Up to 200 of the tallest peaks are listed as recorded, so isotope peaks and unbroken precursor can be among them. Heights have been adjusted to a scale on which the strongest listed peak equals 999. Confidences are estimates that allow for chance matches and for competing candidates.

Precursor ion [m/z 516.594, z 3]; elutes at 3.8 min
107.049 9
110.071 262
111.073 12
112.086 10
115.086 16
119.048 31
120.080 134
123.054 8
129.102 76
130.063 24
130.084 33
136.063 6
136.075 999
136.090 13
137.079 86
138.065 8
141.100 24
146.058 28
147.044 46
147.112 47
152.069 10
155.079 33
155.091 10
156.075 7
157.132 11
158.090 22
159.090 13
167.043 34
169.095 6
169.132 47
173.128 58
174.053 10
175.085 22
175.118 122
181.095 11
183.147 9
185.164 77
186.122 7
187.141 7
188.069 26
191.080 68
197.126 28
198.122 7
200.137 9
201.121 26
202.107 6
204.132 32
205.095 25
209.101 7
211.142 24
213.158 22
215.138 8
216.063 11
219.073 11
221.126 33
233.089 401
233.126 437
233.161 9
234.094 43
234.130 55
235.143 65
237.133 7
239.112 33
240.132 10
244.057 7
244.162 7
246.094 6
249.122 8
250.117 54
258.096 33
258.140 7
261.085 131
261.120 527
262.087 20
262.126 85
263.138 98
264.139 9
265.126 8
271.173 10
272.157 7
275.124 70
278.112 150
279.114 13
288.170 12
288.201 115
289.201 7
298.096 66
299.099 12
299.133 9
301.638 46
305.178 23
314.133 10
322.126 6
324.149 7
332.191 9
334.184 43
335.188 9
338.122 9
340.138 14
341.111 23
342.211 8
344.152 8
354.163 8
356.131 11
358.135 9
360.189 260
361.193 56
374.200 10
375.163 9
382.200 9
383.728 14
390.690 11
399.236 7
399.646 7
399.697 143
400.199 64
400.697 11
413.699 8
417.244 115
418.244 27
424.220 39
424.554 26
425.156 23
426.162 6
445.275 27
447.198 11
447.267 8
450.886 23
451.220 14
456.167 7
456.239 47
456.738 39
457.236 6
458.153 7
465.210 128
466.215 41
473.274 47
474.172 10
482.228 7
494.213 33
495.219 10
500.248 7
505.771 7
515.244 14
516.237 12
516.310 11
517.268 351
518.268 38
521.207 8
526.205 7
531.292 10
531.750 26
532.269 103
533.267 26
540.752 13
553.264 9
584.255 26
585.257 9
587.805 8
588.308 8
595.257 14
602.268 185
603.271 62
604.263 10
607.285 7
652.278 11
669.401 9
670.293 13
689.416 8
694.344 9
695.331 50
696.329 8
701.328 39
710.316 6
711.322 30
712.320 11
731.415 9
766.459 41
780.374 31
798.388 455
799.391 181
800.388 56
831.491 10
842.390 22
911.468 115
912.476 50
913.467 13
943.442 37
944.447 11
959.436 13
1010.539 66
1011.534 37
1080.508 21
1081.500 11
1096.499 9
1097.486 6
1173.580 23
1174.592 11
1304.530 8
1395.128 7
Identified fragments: 147.112 -> y1 +K, 204.132 -> y2 +G, 305.178 -> y3 +T, 465.210 -> y4 +C(+57.02), 602.268 -> y5 +H, 301.638 -> y5²⁺, 798.388 -> y7 +PV, 399.697 -> y7²⁺, 911.468 -> y8 +L, 456.239 -> y8²⁺, 1010.539 -> y9 +V, 505.771 -> y9²⁺, 424.220 -> y11³⁺ +PY, 278.112 -> b2 +YN, 375.163 -> b3 +P, 129.102 -> y1-H2O, 130.084 -> y1-NH3, 186.122 -> y2-H2O, 447.198 -> y4-H2O, 584.255 -> y5-H2O, 780.374 -> y7-H2O, 390.690 -> y7-H2O²⁺, 261.085 -> b2-NH3, 358.135 -> b3-NH3, 250.117 -> a2, 169.132 -> internal PV-CO, 183.147 -> internal LP-CO, 185.164 -> internal VL-CO, 197.126 -> internal PV, 211.142 -> internal LP, 213.158 -> internal VL, 233.126 -> internal PY-CO, 235.143 -> internal YV-CO, 237.133 -> internal VH, 261.120 -> internal PY, 263.138 -> internal YV, 298.096 -> internal HC(+57.02), 334.184 -> internal PVH, 360.189 -> internal PYV, 447.267 -> internal LPVH, 473.274 -> internal PYVL, 494.213 -> internal PVHC(+57.02), 595.257 -> internal PVHC(+57.02)T, 652.278 -> internal PVHC(+57.02)TG, 110.071 -> imm. H, 136.075 -> imm. Y, 111.073 -> imm. H M+1, 137.079 -> imm. Y M+1, 234.130 -> internal PY-CO M+1, 262.087 -> b2-NH3 M+1, 262.126 -> internal PY M+1, 264.139 -> internal YV M+1, 279.114 -> b2 M+1, 299.099 -> internal HC(+57.02) M+1, 335.188 -> internal PVH M+1, 361.193 -> internal PYV M+1, 400.199 -> y7²⁺ M+1, 400.697 -> y7²⁺ M+2, 424.554 -> y11³⁺ M+1, 456.738 -> y8²⁺ M+1, 457.236 -> y8²⁺ M+2, 466.215 -> y4 M+1, 495.219 -> internal PVHC(+57.02) M+1, 585.257 -> y5-H2O M+1, 603.271 -> y5 M+1, 799.391 -> y7 M+1, 800.388 -> y7 M+2, 912.476 -> y8 M+1, 1011.534 -> y9 M+1
Assignment: YNPYVLPVHC(+57.02)TGK (prob. 0.99)
PTMs: carbamidomethylation on C10
Bonds covered: 10 of 12
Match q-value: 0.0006
Precursor neutral mass: 1546.760 Da
Order not fixed by the main ion series: Y1-N2, P7-V8

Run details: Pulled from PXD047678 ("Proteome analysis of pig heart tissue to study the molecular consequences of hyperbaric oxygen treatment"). Source organism: Sus scrofa domesticus. The study asks whether oxygen availability controls OXPHOS enzyme assembly and activity in subsarcolemmal and interfibrillar cardiac mitochondria. Piglets were ventilated under normobaric (control) or hyperbaric hyperoxic (HBO) conditions for 240 min. This dataset is a full tissue proteome of heart tissue, split into a Triton-insoluble myofilament pellet and a soluble supernatant, used to check for general tissue remodeling. Recorded for this sample: material: heart tissue (left ventricle); treatment: control (normobaric ventilation); extract: Triton X-100 soluble supernatant. Peptides were produced with trypsin as the protease. Tandem mass spectra were obtained on Q Exactive by means of HCD fragmentation.